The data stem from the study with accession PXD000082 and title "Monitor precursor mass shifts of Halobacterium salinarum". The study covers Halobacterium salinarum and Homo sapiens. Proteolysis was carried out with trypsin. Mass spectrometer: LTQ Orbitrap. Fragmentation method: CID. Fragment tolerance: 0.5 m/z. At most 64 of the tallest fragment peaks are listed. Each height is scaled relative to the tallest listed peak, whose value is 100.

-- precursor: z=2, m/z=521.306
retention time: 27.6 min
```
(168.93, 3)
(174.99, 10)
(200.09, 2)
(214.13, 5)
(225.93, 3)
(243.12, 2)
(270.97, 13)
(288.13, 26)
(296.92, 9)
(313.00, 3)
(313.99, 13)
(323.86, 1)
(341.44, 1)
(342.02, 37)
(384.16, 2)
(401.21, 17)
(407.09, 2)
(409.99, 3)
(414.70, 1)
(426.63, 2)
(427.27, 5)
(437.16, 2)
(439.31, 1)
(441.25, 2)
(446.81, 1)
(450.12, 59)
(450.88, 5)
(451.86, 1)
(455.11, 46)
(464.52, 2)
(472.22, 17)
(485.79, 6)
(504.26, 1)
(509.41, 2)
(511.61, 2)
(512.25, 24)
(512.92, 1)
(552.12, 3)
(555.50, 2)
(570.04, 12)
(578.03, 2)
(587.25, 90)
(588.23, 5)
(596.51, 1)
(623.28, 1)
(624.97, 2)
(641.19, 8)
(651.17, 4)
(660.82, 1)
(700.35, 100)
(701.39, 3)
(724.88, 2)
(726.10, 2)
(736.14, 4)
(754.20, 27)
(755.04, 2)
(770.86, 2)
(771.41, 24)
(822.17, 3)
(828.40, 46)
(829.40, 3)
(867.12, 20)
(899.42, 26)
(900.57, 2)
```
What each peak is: y6 (700.35), y5 (587.25), y9++ (450.12), y8 (828.40), b6 (455.11), b5 (342.02), b9 (754.20), y9 (899.42), y2 (288.13), precursor-H2O++ (512.25), y7 (771.41), y3 (401.21), y4 (472.22), b4 (270.97), b7 (570.04), y1 (174.99), b8 (641.19), y10++ (485.79), b3 (214.13), y5 iso1 (588.23), y6 iso1 (701.39), b7-H2O (552.12), y8 iso1 (829.40), a4 (243.12), y3-NH3 (384.16), b9 iso1 (755.04), y9 iso1 (900.57)
Suggested sequence: AAAGAIDAIIR (near certain, 99%)
Modifications: none
Theoretical neutral mass: 1040.5978 Da
Matched intensity: 84%
Bonds covered: 10 of 10
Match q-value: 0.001
Source protein: ArNOG04375 family protein (Homolog to PilT-typeATPase) (VNG_2615C, Q9HMB8)